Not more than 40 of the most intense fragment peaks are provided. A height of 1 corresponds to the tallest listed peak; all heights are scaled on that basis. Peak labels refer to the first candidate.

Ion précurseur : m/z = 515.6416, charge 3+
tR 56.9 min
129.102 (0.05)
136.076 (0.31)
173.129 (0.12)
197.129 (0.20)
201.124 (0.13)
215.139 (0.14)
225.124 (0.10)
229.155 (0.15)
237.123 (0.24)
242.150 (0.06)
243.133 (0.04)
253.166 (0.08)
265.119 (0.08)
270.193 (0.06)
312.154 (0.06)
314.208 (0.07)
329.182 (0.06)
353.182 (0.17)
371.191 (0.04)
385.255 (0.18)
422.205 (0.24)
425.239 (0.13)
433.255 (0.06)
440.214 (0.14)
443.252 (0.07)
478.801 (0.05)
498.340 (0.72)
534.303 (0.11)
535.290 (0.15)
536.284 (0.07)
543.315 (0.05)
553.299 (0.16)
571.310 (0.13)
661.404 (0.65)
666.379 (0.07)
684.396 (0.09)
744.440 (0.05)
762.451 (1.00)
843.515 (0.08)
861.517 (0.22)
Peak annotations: 229.155 [y2], 385.255 [y3], 498.340 [y4], 661.404 [y5], 762.451 [y6], 861.517 [y7], 243.133 [b2], 371.191 [b3], 571.310 [b5], 684.396 [b6], 744.440 [y6-18], 843.515 [y7-18], 478.801 [y8-18^2+], 225.124 [b2-18], 353.182 [b3-18], 440.214 [b4-18], 553.299 [b5-18], 666.379 [b6-18], 215.139 [a2], 543.315 [a5], 173.129 [internal-SL-28], 201.124 [internal-SL], 237.123 [internal-TY-28], 242.150 [internal-LQ], 265.119 [internal-TY], 270.193 [internal-LR], 314.208 [internal-SLL], 329.182 [internal-LQS], 433.255 [internal-YLR], 534.303 [internal-TYLR], 136.076 [imm. Y]
Rank 1: ELQSLLVTYLRPL, probability 99%
Mods: none
Chemical formula: C72H121N17O20
Error: +3.6 ppm
Share of listed intensity explained: 84%
Species: Homo sapiens
Order taken from the database: E1-L2, S4-L5, P12-L13

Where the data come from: Source species: Homo sapiens. Which fragmentation method? HCD.